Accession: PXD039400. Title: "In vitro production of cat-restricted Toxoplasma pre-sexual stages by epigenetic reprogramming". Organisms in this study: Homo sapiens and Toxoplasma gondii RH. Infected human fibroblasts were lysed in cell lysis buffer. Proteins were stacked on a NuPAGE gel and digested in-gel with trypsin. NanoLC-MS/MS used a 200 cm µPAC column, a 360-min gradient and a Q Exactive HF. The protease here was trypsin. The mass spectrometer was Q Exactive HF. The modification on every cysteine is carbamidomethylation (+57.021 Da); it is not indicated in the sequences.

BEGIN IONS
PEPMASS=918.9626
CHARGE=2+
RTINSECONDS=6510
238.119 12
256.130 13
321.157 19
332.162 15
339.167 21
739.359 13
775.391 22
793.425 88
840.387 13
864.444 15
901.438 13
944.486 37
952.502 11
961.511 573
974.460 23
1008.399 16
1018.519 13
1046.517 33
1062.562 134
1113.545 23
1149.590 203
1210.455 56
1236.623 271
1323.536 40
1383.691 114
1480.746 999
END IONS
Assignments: y7 793.425 | y9 +PA 961.511 | y10 +T 1062.562 | y11 +S 1149.590 | y12 +S 1236.623 | y13 +F 1383.691 | y14 +P 1480.746 | b3 +GPT 256.130 | y9-NH3 944.486 | b3-H2O 238.119 | b4-H2O 339.167 | int. PFS 332.162
Interpretation: GPTTPFSSTPAPYSAISR (prob. 99%)
Explained intensity: 89%; Species: Toxoplasma gondii; Neutral mass: 1835.911 Da